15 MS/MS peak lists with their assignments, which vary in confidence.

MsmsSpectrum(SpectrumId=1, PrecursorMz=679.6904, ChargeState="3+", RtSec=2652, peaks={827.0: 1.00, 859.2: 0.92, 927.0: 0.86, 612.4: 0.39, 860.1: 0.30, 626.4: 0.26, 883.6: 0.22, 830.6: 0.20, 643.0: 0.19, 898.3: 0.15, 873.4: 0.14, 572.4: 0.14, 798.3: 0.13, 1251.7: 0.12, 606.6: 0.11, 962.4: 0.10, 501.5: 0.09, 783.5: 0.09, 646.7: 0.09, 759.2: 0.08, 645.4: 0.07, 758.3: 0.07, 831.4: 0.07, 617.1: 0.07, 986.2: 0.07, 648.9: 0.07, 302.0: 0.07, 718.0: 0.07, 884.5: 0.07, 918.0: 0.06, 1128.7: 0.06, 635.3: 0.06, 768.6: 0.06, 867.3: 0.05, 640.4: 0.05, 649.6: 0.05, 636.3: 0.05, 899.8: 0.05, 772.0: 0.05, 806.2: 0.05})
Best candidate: LASLSE[Carbamidomethyl]KPPAIDWAYYR (prob. 40%); else LASLSEK[Carbamidomethyl]PPAIDWAYYR (prob. 20%); else [Carbamidomethyl]-LASLSEKPPAIDWAYYR (prob. 10%); else another sequence or form (prob. 30%)
Localization is not certain.
Matched peaks for the first candidate: y3 (501.5), y4 (572.4), y10^2 (626.4), y5 (758.3), b7-H2O (768.6), y12^2 (783.5), y13^2 (827.0), y6 (873.4), b8 or y14^2 (883.6), y15-H2O^2 (918.0), y15^2 (927.0), y16^2 (962.4), y10 (1251.7)

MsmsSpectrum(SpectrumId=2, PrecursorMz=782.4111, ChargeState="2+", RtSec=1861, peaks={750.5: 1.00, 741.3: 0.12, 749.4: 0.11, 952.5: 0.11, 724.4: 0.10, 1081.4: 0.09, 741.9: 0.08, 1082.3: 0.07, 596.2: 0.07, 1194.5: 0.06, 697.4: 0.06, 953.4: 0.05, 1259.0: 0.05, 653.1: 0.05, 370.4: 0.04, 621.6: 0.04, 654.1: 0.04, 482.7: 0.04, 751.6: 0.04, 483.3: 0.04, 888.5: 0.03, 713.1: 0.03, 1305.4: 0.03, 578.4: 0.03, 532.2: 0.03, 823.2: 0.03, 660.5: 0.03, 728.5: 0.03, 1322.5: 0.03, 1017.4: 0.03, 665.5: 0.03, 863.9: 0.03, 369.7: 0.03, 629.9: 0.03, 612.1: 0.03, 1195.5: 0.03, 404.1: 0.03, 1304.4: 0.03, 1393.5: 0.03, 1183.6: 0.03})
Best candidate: [Carbamidomethyl]-IAQLEEVKQSSM[Oxidation]K (prob. 90%)
Matched peaks: b4 (483.3), y5 (596.2), b5 (612.1), y12^2 (697.4), y6 (724.4), b6 (741.3), y8 (952.5), y8 isotope (953.4), y9 (1081.4), y9 isotope (1082.3), b10 (1183.6), y10 (1194.5), y10 isotope (1195.5), y11 (1322.5), y12 (1393.5)

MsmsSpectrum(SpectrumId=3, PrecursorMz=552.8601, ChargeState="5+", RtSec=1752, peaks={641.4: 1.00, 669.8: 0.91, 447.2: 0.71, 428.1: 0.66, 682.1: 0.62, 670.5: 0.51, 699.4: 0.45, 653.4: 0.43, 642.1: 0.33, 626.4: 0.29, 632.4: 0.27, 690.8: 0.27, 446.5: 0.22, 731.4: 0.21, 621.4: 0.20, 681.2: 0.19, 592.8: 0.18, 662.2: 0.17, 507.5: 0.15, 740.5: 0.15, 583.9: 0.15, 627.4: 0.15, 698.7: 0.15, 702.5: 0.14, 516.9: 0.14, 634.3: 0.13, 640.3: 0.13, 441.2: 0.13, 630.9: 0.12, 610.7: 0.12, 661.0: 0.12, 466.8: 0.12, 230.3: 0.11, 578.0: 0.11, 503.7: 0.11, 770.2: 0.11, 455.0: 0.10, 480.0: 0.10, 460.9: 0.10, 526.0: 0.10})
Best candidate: LLH[Carbamidomethyl]GHM[Oxidation]DEC[Carbamidomethyl]LTVPSGEHGEEQRR (prob. 15%); else LLHGH[Carbamidomethyl]M[Oxidation]DEC[Carbamidomethyl]LTVPSGEHGEEQRR (prob. 10%); else [Carbamidomethyl]-LLHGHM[Oxidation]DEC[Carbamidomethyl]LTVPSGEHGEEQRR (prob. 10%); else another sequence or form (prob. 65%)
Localization is not certain.
Matched peaks for the first candidate: y3^2 (230.3), y11^3 (428.1), y3-H2O (441.2), b8^2 (503.7), b9^2 (583.9), y10^2 (592.8), b10^2 (640.3), y11^2 (641.4), y12^2 or b11^2 (690.8), b12^2 (740.5)

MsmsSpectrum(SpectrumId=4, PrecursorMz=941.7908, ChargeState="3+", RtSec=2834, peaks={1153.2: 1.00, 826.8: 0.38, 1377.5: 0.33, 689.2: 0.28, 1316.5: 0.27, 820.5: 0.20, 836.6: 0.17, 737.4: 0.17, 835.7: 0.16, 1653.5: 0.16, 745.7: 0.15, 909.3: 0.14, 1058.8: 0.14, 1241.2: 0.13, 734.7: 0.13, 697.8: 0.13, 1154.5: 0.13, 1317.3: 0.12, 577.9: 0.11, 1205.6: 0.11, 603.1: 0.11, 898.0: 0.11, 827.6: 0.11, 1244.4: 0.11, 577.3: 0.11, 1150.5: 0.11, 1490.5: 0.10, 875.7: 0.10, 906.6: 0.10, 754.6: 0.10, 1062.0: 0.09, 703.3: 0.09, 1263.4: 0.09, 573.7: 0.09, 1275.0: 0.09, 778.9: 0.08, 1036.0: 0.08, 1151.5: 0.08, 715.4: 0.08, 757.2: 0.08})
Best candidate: unidentified

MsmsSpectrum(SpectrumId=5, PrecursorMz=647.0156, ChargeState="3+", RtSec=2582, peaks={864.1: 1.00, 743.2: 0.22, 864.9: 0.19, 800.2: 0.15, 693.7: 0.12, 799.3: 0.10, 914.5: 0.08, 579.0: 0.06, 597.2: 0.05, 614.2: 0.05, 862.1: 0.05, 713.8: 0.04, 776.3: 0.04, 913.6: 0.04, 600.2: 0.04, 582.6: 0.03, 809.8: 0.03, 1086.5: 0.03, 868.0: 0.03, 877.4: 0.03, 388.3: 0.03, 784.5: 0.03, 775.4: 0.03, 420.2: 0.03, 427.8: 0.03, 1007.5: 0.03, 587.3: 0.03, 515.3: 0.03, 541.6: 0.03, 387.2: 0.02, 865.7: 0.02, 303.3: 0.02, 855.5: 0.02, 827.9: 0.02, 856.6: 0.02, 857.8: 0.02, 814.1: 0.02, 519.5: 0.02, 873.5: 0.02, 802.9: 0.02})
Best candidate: IVEIVDAITTTAQSH[Carbamidomethyl]QR (prob. 65%); else another sequence or form (prob. 35%)
Matched peaks: y2 (303.3), b11^2 (579.0), y10^2 (600.2), y12^2 (693.7), y13^2 (743.2), y14^2 (799.3), y15^2 (864.1), y16^2 (913.6), y9 (1086.5)

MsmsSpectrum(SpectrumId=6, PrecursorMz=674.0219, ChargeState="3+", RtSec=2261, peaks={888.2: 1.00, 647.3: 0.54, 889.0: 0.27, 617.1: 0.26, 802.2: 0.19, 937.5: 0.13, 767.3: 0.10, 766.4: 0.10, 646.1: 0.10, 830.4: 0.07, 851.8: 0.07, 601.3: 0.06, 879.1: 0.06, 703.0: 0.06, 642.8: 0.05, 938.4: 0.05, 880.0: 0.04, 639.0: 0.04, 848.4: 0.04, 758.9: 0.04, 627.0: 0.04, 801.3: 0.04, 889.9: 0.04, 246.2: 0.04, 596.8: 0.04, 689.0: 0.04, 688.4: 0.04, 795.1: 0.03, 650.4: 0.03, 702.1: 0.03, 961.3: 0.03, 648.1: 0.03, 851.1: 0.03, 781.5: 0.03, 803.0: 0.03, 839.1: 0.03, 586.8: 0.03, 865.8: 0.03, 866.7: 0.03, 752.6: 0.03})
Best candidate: [Carbamidomethyl]-DRIRQGWTYGIQQDVK (prob. 30%); else another sequence or form (prob. 70%)
Matched peaks: y2 (246.2), b10^2 (646.1), b12^2 or b6-NH3 (766.4), b13^2 (830.4), b14^2 (888.2), b15^2 (937.5)

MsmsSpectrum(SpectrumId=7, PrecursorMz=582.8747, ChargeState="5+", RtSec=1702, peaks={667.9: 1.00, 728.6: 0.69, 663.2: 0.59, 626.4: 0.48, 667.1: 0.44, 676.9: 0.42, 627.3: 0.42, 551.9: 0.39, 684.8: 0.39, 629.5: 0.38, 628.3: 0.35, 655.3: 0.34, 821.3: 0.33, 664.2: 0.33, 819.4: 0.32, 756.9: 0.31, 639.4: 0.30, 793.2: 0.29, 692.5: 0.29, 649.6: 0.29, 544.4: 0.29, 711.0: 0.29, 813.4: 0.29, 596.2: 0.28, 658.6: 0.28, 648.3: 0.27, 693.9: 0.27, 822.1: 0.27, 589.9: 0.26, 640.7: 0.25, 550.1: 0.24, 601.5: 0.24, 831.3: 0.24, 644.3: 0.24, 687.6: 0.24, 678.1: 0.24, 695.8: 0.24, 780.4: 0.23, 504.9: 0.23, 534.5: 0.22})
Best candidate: [Carbamidomethyl]-DEYERHNSYTC[Carbamidomethyl]EATHKTSTSPIVK (prob. 15%); else DEYERH[Carbamidomethyl]NSYTC[Carbamidomethyl]EATHKTSTSPIVK (prob. 15%); else another sequence or form (prob. 70%)
Localization is not certain.
Matched peaks for the first candidate: y6 (644.3), b10^2 (676.9), b12^2 (821.3)

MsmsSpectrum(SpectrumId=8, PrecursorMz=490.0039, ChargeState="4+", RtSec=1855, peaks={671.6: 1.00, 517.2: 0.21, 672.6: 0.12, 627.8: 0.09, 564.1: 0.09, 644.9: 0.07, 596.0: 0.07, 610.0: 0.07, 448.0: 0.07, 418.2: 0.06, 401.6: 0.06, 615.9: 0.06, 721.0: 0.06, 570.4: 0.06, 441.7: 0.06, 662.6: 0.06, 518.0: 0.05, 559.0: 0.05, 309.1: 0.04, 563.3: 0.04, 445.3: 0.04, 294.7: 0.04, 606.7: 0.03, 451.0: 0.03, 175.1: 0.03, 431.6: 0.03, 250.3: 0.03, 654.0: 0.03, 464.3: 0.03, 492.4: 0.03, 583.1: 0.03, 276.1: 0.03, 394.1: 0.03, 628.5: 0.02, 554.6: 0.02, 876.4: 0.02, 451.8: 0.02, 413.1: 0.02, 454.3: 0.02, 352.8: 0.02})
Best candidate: KAAM[Oxidation]VVSEEDH[Carbamidomethyl]LKAEAR (prob. 45%); else KAAM[Oxidation]VVSEE[Carbamidomethyl]DHLKAEAR (prob. 5%); else KAAM[Oxidation]VVSEEDHLKAE[Carbamidomethyl]AR (prob. 5%); else KAAM[Oxidation]VVSEED[Carbamidomethyl]HLKAEAR (prob. 5%); else another sequence or form (prob. 40%)
Localization is not certain.
Matched peaks for the first candidate: y1 (175.1), b4 (418.2), b5 (517.2), y10^2 (627.8), y11^2 (671.6), y12^2 (721.0)

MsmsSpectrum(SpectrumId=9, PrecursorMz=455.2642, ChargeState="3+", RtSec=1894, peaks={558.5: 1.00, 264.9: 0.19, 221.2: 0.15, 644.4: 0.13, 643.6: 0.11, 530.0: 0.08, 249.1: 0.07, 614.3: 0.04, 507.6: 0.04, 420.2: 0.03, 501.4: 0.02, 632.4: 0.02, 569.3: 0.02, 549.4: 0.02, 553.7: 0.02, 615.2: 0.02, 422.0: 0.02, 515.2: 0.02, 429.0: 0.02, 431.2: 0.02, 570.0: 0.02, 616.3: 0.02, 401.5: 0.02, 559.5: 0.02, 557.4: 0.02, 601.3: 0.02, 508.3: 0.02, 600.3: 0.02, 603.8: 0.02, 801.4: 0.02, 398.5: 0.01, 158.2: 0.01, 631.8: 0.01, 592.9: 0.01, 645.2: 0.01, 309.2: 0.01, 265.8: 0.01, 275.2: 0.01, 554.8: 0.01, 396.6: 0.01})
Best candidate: TFGGGTKLE[Carbamidomethyl]IKR (prob. 35%); else TFGGGTK[Carbamidomethyl]LEIKR (prob. 25%); else TFGGGTKLEIK[Carbamidomethyl]R (prob. 10%); else another sequence or form (prob. 30%)
Localization is not certain.
Matched peaks for the first candidate: a2 (221.2), b2 (249.1), b5 (420.2), y8^2 (501.4), y9^2 (530.0), y10-H2O^2 (549.4), y10^2 (558.5)

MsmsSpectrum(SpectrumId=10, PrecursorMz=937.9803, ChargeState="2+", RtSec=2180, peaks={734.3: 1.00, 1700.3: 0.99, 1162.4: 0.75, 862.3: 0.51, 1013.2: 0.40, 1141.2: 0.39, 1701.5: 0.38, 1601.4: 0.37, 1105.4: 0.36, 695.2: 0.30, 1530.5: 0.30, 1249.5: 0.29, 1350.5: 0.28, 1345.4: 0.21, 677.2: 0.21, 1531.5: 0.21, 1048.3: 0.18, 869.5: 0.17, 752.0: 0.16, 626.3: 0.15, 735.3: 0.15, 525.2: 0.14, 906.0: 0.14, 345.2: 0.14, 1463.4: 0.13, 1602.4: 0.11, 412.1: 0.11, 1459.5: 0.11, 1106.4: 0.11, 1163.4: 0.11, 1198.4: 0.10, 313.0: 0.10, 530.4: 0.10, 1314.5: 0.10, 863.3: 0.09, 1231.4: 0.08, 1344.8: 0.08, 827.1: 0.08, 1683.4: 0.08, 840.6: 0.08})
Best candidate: [Carbamidomethyl]-AIAVLTSGGDAQGM[Oxidation]NAAVR (prob. 75%); else another sequence or form (prob. 25%)
Matched peaks: b3 (313.0), y3 (345.2), b4 (412.1), b5 (525.2), y5 (530.4), b6 (626.3), y6 (677.2), b7-H2O (695.2), y7 (734.3), y7 isotope (735.3), b9 (827.1), y8 (862.3), y8 isotope (863.3), b11 (1013.2), y10 (1048.3), y11 (1105.4), y11 isotope (1106.4), b12 (1141.2), y12 (1162.4), y12 isotope (1163.4), b13 (1198.4), y13-H2O (1231.4), y13 (1249.5), b14 (1345.4), y14 (1350.5), b15 (1459.5), y15 (1463.4), b16 (1530.5), b16 isotope (1531.5), b17 (1601.4), b17 isotope (1602.4)

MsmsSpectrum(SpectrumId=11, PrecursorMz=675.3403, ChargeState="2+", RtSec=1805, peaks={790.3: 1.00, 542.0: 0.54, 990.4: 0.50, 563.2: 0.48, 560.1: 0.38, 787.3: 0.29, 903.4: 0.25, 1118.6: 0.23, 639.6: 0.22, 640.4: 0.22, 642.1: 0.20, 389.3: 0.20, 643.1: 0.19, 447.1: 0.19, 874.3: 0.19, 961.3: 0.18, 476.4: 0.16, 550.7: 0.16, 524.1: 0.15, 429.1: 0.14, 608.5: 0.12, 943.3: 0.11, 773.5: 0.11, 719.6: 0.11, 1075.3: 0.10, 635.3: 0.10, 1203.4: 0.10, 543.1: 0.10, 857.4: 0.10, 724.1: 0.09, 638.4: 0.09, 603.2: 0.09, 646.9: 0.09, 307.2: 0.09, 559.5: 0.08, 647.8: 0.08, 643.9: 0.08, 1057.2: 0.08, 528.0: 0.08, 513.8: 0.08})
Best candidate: [Carbamidomethyl]-SSQSLLNSSNQK (prob. 90%)
Matched peaks: y3 (389.3), b4-H2O (429.1), b4 (447.1), b5-H2O (542.0), b5 (560.1), y5 (563.2), y11^2 (603.2), b7 (787.3), y7 (790.3), b8-NH3 (857.4), b8 (874.3), y8 (903.4), b9 (961.3), y9 (990.4), b10 (1075.3), y10 (1118.6), b11 (1203.4)

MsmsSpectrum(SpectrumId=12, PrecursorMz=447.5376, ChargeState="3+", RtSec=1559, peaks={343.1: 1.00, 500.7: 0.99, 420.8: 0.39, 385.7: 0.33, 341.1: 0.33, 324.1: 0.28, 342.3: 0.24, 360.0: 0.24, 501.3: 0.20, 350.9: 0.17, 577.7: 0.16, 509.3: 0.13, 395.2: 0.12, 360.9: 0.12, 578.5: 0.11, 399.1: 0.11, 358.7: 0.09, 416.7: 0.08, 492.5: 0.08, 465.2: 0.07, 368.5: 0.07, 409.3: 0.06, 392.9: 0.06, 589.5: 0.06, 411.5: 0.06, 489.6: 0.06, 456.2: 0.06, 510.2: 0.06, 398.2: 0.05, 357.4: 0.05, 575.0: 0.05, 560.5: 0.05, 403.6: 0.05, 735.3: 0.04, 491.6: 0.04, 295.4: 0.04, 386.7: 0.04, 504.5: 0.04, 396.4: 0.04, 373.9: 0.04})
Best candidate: WHQGNEH[Carbamidomethyl]YGR (prob. 90%)
Matched peaks: b2 (324.1), y5-H2O^2 (350.9), y5^2 (360.0), y9^3 (385.7), y3 (395.2), y3 isotope (396.4), y6^2 (416.7), b4 or y8^2 (509.3), y9^2 (577.7)

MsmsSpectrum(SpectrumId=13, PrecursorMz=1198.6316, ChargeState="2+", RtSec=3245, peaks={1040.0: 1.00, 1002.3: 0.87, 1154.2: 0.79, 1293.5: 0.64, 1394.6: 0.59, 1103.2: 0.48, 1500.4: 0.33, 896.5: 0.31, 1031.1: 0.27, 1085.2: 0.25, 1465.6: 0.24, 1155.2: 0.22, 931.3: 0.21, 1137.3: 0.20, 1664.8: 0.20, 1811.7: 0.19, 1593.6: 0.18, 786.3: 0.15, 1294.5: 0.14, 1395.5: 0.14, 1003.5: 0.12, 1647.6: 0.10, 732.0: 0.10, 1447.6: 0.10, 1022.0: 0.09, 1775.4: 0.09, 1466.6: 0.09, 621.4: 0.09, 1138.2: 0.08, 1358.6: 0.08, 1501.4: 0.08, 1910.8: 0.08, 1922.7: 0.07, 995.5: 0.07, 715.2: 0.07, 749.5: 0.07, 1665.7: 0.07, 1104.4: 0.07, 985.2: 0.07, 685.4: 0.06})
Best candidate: [Carbamidomethyl]-LFPAVFAQATSPNVFQFELGR (prob. 70%); else another sequence or form (prob. 30%)
Matched peaks: b6-NH3 (715.2), b6 or y6-NH3 (732.0), y6 (749.5), y7 (896.5), b8 (931.3), b9-NH3 (985.2), y8 (995.5), b9 (1002.3), b9 isotope (1003.5), y19^2 (1040.0), b10-H2O (1085.2), b10 (1103.2), y11 (1293.5), y11 isotope (1294.5), y12 (1394.6), y12 isotope (1395.5), y13-H2O (1447.6), y13 (1465.6), y13 isotope (1466.6), b14 (1500.4), b14 isotope (1501.4), y14 (1593.6), b15 (1647.6), y15 (1664.8), y15 isotope (1665.7), y16 (1811.7), y17 (1910.8), b17 (1922.7)

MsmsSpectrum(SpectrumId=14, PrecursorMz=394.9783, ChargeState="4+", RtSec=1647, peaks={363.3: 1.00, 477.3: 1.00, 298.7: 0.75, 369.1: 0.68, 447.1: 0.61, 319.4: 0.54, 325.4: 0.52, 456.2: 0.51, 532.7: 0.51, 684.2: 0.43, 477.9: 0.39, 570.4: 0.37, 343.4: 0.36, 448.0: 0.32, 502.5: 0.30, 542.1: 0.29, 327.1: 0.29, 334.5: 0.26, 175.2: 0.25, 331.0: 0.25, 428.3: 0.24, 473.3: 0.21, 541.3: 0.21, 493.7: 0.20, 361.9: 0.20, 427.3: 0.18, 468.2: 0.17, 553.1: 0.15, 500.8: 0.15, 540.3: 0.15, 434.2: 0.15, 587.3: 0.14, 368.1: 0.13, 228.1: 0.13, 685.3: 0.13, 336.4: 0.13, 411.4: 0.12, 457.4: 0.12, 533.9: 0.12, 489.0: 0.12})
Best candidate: [Carbamidomethyl]-RLENNHAQLLRR (prob. 60%); else RLE[Carbamidomethyl]NNHAQLLRR (prob. 5%); else another sequence or form (prob. 35%)
Localization is not certain.
Matched peaks for the first candidate: y1 (175.2), y7^3 (298.7), b2 (327.1), y2 (331.0), y5^2 (343.4), b6^2 (411.4), a3 (428.3), y7^2 or b7^2 (447.1), b3 (456.2), b3 isotope (457.4), y4-NH3 (540.3), b4 (570.4), b5 (684.2)

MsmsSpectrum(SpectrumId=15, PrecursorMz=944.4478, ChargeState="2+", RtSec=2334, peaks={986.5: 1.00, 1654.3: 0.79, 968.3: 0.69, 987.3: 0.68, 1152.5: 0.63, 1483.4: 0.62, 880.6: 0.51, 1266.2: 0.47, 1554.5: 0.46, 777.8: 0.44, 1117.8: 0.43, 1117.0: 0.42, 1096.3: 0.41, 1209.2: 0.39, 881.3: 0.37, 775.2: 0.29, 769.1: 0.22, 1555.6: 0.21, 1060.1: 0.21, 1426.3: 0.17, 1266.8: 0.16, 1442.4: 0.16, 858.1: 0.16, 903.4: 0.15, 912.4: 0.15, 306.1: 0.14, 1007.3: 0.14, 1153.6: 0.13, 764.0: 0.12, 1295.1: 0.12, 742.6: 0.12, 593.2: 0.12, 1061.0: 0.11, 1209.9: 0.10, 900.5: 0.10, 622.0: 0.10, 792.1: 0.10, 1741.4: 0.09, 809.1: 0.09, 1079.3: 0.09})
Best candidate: [Carbamidomethyl]-YLAGC[Carbamidomethyl]GLQSC[Carbamidomethyl]QM[Oxidation]LVSK (prob. 60%); else another sequence or form (prob. 40%)
Matched peaks: a2 (306.1), y5 (593.2), b5 (622.0), y13^2 (742.6), a7 (764.0), b7-NH3 (775.2), y14^2 (777.8), b7 (792.1), y7 (881.3), b8-NH3 (903.4), y8 (968.3), b9 (1007.3), y9-NH3 (1079.3), y9 (1096.3), y10 (1209.2), y11 (1266.2), y12 (1426.3), b12 (1442.4), y13 (1483.4), y14 (1554.5), b14 (1654.3), b15 (1741.4)

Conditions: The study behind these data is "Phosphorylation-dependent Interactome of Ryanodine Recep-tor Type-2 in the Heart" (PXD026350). The sample under study is from Mus musculus. The peptides result from digestion with trypsin. The peptide ions were fragmented by CID; the mass spectrometer was LTQ Orbitrap Discovery. Fragment masses are of low resolution, good to about 0.5 m/z.